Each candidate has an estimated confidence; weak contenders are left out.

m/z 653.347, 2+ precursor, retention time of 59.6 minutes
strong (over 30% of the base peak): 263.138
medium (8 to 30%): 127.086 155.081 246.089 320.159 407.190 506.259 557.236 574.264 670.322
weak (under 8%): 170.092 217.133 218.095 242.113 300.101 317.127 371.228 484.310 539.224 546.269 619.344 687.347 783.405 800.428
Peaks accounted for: 263.138: y2 +PF, 320.159: y3 +G, 407.190: y4 +S, 506.259: y5 +V, 619.344: y6 +L, 246.089: b2 +NM, 317.127: b3 +A, 574.264: b6 +SGL, 687.347: b7 +L, 800.428: b8 +L, 300.101: b3-NH3, 557.236: b6-NH3, 670.322: b7-NH3, 783.405: b8-NH3, 218.095: a2, 546.269: a6, 127.086: internal GP-CO, 155.081: internal GP, 242.113: internal SGP, 371.228: internal SGLL
Interpretation: NMASGLLLVSGPF (almost certain)
Molecular formula: C59H96N14O17S; Calculated monoisotopic mass: 1304.6799 Da; Intensity explained: 95%; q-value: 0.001; Taxon: Nezara viridula; Measured neutral mass: 1304.679 Da; Peptide ends: one end was not made by the enzyme; Order not shown by the fragments: N1-M2, S4-L6, P12-F13

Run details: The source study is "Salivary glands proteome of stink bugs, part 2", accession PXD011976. Sample source (organism): Nezara viridula. Conditions of this sample: material: salivary glands; sex and stage: mature female; extract: soluble protein extract, trypsin digest. Digestion protease: trypsin. The spectra were recorded on Q Exactive Plus.